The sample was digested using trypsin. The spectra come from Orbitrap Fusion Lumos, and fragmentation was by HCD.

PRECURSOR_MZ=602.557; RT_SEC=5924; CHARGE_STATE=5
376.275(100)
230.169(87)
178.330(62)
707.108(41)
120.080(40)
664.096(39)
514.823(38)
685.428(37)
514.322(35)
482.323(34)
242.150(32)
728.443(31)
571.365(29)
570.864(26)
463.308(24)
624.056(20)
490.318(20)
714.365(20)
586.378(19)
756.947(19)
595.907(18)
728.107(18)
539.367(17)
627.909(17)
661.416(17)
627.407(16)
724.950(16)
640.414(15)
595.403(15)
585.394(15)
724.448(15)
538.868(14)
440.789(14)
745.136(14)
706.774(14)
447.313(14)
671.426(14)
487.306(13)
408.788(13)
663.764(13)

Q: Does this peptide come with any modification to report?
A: Yes, it has a TMT 6/10/11-plex tag on K11, oxidation on M17, a TMT 6/10/11-plex tag on K18 and a TMT 6/10/11-plex tag on K19.

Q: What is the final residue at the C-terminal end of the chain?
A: Lysine (K).

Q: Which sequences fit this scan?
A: LQLETEIEALK(tmt)EELLFM(ox)K(tmt)K(tmt)
Posterior probability: 99%

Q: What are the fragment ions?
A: 376.28 y(1), 440.79 y(3)(2+), 514.32 y(4)(2+), 570.86 y(5)(2+), 627.41 y(6)(2+), 661.42 y(10)(3+), 728.11 y(12)(3+), 242.15 b(2), 714.37 b(6), 408.79 y(3)-64(2+), 482.32 y(4)-64(2+), 538.87 y(5)-64(2+), 595.40 y(6)-64(2+), 671.43 internal-EALK(tmt), 120.08 Imm-F, 230.17 tag ion, 514.82 y(4)(2+) iso1, 539.37 y(5)-64(2+) iso1, 571.37 y(5)(2+) iso1, 595.91 y(6)-64(2+) iso1, 627.91 y(6)(2+) iso1, 728.44 y(12)(3+) iso1